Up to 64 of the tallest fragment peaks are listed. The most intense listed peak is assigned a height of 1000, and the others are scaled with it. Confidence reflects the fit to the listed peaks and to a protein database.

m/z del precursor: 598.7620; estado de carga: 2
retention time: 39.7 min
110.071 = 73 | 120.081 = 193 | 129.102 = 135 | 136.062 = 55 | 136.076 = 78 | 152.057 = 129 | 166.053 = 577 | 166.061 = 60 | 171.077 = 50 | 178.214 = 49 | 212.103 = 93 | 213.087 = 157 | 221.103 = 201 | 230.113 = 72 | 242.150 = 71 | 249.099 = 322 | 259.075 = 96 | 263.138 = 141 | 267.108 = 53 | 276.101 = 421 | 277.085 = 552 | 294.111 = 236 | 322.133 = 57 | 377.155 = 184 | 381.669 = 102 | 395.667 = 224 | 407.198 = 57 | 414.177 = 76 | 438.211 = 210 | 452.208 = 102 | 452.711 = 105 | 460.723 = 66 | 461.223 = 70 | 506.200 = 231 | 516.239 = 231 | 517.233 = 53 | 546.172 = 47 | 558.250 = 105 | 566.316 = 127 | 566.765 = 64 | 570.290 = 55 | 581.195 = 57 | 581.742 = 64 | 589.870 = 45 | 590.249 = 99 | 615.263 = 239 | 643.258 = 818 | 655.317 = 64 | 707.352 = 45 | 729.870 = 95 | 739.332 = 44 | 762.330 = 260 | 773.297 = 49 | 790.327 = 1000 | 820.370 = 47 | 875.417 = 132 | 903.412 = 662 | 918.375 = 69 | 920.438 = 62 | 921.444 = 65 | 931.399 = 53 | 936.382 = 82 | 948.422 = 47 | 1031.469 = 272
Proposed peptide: [-17.0265]-QHQEHFIQM[+15.9949]
Confidence: firm
PTMs: cyclisation to pyroglutamate on the N-terminus and oxidation on M9; Elemental formula: C52H73N15O16S; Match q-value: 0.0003; Protein's organism: Homo sapiens; Measured neutral mass: 1195.509 Da; Residues whose order the peaks leave open: Q1-H2
Annotated peaks:
110.071 = 73 "imm(H)" | 120.081 = 193 "imm(F)" | 129.102 = 135 "n/a" | 136.062 = 55 "n/a" | 136.076 = 78 "n/a" | 152.057 = 129 "n/a" | 166.053 = 577 "y1" | 166.061 = 60 "n/a" | 171.077 = 50 "n/a" | 178.214 = 49 "n/a" | 212.103 = 93 "n/a" | 213.087 = 157 "n/a" | 221.103 = 201 "a2" | 230.113 = 72 "y2-CH4SO" | 242.150 = 71 "internal IQ" | 249.099 = 322 "b2" | 259.075 = 96 "n/a" | 263.138 = 141 "n/a" | 267.108 = 53 "internal EH" | 276.101 = 421 "y2-H2O" | 277.085 = 552 "y2-NH3" | 294.111 = 236 "y2" | 322.133 = 57 "b5(2+)" | 377.155 = 184 "b3" | 381.669 = 102 "n/a" | 395.667 = 224 "b6(2+)" | 407.198 = 57 "y3" | 414.177 = 76 "internal EHF" | 438.211 = 210 "n/a" | 452.208 = 102 "b7(2+)" | 452.711 = 105 "b7(2+) M+1" | 460.723 = 66 "n/a" | 461.223 = 70 "n/a" | 506.200 = 231 "b4" | 516.239 = 231 "b8(2+)" | 517.233 = 53 "n/a" | 546.172 = 47 "n/a" | 558.250 = 105 "n/a" | 566.316 = 127 "n/a" | 566.765 = 64 "p-CH4SO(2+)" | 570.290 = 55 "n/a" | 581.195 = 57 "n/a" | 581.742 = 64 "n/a" | 589.870 = 45 "n/a" | 590.249 = 99 "p-NH3(2+)" | 615.263 = 239 "a5" | 643.258 = 818 "b5" | 655.317 = 64 "n/a" | 707.352 = 45 "n/a" | 729.870 = 95 "n/a" | 739.332 = 44 "n/a" | 762.330 = 260 "a6" | 773.297 = 49 "b6-NH3" | 790.327 = 1000 "b6" | 820.370 = 47 "y6" | 875.417 = 132 "a7" | 903.412 = 662 "b7" | 918.375 = 69 "n/a" | 920.438 = 62 "n/a" | 921.444 = 65 "n/a" | 931.399 = 53 "y7-NH3" | 936.382 = 82 "n/a" | 948.422 = 47 "y7" | 1031.469 = 272 "b8"

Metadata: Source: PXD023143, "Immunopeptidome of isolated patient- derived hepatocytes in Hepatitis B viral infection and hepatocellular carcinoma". This one is from Homo sapiens. Sample conditions: extract: HLA-I bound peptides (immunoprecipitation). Enzyme: none (no digestion step). Acquisition: HCD on Orbitrap Fusion Lumos.